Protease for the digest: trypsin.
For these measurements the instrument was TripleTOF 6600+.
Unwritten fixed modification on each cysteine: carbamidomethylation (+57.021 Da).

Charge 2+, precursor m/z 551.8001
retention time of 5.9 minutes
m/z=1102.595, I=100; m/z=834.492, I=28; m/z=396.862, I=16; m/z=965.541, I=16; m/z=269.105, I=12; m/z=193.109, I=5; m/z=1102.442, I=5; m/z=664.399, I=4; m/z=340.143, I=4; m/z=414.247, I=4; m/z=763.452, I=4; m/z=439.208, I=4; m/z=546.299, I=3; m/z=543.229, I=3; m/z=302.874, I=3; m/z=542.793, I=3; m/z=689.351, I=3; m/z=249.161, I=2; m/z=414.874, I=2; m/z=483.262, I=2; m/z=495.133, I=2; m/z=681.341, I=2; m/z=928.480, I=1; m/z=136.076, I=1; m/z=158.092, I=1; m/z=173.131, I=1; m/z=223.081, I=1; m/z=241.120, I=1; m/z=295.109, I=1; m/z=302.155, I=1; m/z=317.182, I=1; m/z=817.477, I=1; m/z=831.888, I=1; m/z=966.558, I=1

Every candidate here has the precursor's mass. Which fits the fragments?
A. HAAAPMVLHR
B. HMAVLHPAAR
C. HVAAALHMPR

B, that is, HMAVLHPAAR. b and y ions matched to peaks: 3 for A, 11 for B and 3 for C.

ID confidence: confident
Peaks accounted for: 158.092 (y1-NH3+), 269.105 (b2+), 302.155 (MAV internal), 340.143 (b3+), 414.247 (y4+), 439.208 (b4+), 483.262 (y9++), 542.793 (precursor-H2O++), 664.399 (y6+), 689.351 (b6+), 763.452 (y7+), 817.477 (y8-NH3+), 834.492 (y8+), 928.480 (b9+), 965.541 (y9+), 1102.595 (precursor+)